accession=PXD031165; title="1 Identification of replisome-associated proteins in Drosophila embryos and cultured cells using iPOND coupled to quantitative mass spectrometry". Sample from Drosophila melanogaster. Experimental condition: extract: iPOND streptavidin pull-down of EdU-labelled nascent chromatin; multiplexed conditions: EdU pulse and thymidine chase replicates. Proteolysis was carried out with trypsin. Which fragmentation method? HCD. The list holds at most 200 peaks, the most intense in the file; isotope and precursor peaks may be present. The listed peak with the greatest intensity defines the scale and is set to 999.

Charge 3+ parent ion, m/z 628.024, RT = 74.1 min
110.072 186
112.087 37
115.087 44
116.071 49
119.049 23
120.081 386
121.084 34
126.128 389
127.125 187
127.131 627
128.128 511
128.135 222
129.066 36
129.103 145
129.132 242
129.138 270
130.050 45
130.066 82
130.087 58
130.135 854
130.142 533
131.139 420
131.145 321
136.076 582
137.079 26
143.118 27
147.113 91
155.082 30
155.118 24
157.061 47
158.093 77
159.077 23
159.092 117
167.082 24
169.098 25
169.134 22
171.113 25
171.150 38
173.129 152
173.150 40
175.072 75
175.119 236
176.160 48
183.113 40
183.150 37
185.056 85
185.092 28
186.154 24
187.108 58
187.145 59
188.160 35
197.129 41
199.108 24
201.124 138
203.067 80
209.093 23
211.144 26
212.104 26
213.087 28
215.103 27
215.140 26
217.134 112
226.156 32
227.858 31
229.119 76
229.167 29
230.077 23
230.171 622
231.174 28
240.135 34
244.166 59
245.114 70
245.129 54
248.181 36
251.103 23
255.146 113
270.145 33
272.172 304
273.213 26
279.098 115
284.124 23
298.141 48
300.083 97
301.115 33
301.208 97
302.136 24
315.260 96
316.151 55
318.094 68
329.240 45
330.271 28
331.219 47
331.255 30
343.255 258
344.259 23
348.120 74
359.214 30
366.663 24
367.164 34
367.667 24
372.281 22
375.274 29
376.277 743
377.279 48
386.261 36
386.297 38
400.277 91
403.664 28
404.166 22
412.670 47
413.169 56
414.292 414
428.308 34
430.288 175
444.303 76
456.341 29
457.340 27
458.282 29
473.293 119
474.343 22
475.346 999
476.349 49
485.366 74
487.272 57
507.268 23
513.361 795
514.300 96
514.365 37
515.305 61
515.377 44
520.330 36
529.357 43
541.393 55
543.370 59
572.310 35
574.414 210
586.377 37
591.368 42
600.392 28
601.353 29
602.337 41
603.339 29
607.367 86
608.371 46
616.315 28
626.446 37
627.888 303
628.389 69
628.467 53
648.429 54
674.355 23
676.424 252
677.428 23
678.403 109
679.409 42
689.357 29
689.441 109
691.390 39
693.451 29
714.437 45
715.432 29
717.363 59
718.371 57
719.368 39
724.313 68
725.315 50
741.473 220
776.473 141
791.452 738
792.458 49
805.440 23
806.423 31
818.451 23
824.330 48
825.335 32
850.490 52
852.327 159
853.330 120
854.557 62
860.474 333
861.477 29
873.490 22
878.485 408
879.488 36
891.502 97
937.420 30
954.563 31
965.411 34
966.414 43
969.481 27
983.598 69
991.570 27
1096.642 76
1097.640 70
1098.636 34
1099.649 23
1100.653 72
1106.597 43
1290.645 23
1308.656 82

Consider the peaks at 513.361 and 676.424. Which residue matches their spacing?
Subtraction gives 163.063, which matches the residue mass of tyrosine (Y) (163.063).

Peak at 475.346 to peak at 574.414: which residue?
Peak-to-peak difference 99.068; matches valine (V), residue mass 99.068.

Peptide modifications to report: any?
Yes, modified as follows: a TMT 6/10/11-plex tag on the N-terminus and a TMT 6/10/11-plex tag on K13.

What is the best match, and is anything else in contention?
(+229.16)-LAVYDSLDSDVVK(+229.16) [near certain, 99%]

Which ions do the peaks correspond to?
126.128 reporter ion, 127.125 reporter ion, 127.131 reporter ion, 128.128 reporter ion, 128.135 reporter ion, 129.132 reporter ion, 129.138 reporter ion, 130.135 reporter ion, 130.142 reporter ion, 131.139 reporter ion, 131.145 reporter ion, 136.076 Imm-Y, 137.079 Imm-Y 13C, 143.118 internal-AV-CO, 171.113 internal-AV, 173.129 internal-SL-CO, 175.072 internal-DS-CO, 183.113 internal-SL-H2O, 185.056 internal-DS-H2O, 187.108 internal-DV-CO, 201.124 internal-SL, 203.067 internal-DS, 215.103 internal-DV, 229.119 internal-LD, 230.171 whole tag, 231.174 whole tag 13C, 251.103 internal-YD-CO, 279.098 internal-YD, 284.124 internal-SDV-H2O, 298.141 internal-DSL-H2O, 300.083 internal-DSD-H2O, 302.136 internal-SDV, 315.260 a1, 316.151 internal-DSL, 318.094 internal-DSD, 343.255 b1, 344.259 b1 13C, 376.277 y1, 377.279 y1 13C, 386.297 a2, 414.292 b2, 475.346 y2, 476.349 y2 13C, 485.366 a3, 513.361 b3, 514.365 b3 13C, 574.414 y3, 648.429 a4, 676.424 b4, 677.428 b4 13C, 689.441 y4, 776.473 y5, 791.452 b5, 792.458 b5 13C, 850.490 a6, 860.474 b6-H2O, 861.477 b6-H2O 13C, 873.490 y6-H2O, 878.485 b6, 879.488 b6 13C, 891.502 y6, 991.570 b7, 1106.597 b8, 1290.645 b10-H2O, 1308.656 b10